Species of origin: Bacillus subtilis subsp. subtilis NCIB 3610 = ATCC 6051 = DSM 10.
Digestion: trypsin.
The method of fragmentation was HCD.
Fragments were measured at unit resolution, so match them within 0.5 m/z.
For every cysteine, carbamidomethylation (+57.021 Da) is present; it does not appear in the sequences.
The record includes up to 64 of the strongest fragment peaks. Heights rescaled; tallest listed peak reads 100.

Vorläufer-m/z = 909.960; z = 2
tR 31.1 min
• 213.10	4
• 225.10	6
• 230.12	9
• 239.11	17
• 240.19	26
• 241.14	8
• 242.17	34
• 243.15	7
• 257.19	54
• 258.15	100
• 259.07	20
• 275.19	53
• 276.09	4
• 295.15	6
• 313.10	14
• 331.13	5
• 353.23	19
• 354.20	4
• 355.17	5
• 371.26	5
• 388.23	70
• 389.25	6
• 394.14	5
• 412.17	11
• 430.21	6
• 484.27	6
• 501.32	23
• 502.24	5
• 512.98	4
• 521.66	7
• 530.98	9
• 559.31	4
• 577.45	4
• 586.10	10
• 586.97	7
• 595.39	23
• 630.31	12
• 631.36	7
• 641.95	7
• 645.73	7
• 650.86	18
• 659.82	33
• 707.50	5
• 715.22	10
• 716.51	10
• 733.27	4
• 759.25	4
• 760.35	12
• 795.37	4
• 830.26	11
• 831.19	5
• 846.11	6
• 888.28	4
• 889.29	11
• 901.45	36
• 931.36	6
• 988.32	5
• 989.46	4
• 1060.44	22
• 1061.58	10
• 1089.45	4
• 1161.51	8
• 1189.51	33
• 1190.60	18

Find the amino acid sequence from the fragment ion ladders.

The neutral mass calculated from the precursor m/z 909.960 and charge 2+ is 1817.905 Da.

With water plus a proton (19.018) as the starting point, the y ladder from the C-terminus reads:
y2 275.19: +256.17 = a mass that would fit K/Q + K/Q
y3 388.23: +113.04 = L/I
y4 501.32: +113.09 = L/I
y5 630.31: +128.99 = E
End of the y ladder to MH+: 1188.60 = a gap that this step does not resolve

b ions, from the N-terminus, starting at a proton (1.007):
b? 230.12: +229.11 = a gap (could be D + N, or K/Q + T, in either order)
b? 331.13: +101.01 = T
b? 430.21: +99.08 = V
b? 559.31: +129.10 = E
b? 715.22: +155.91 = R
b? 830.26: +115.04 = D
b? 931.36: +101.10 = T
b? 1060.44: +129.08 = E
b? 1189.51: +129.07 = E

Sequence with mass gaps: [gap 229.11]TVERDTEEELL[gap 256.17]. Mass does not tell L from I, so L stands for either.

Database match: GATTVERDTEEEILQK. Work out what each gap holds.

GAT accounts for the 229.11 gap (calc. 229.106).
QK accounts for the 256.17 gap (calc. 256.154).
The whole peptide comes to 1817.901 Da, against 1817.905 measured.

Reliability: 0.99
Peak annotations: 213.10 -> b3-NH3 | 230.12 -> b3 | 257.19 -> y2-H2O | 258.15 -> y2-NH3 | 275.19 -> y2 | 313.10 -> b4-H2O | 331.13 -> b4 | 371.26 -> y3-NH3 | 388.23 -> y3 | 389.25 -> y3 13C | 412.17 -> b5-H2O | 430.21 -> b5 | 484.27 -> y4-NH3 | 501.32 -> y4 | 502.24 -> y4 13C | 530.98 -> b10²⁺ | 559.31 -> b6 | 595.39 -> b11²⁺ | 630.31 -> y5 | 659.82 -> b12²⁺ | 715.22 -> b7 | 716.51 -> b13²⁺ | 795.37 -> y13²⁺ | 830.26 -> b8 | 831.19 -> b8 13C | 846.11 -> y14²⁺ | 931.36 -> b9 | 1060.44 -> b10 | 1061.58 -> b10 13C | 1161.51 -> a11 | 1189.51 -> b11 | 1190.60 -> b11 13C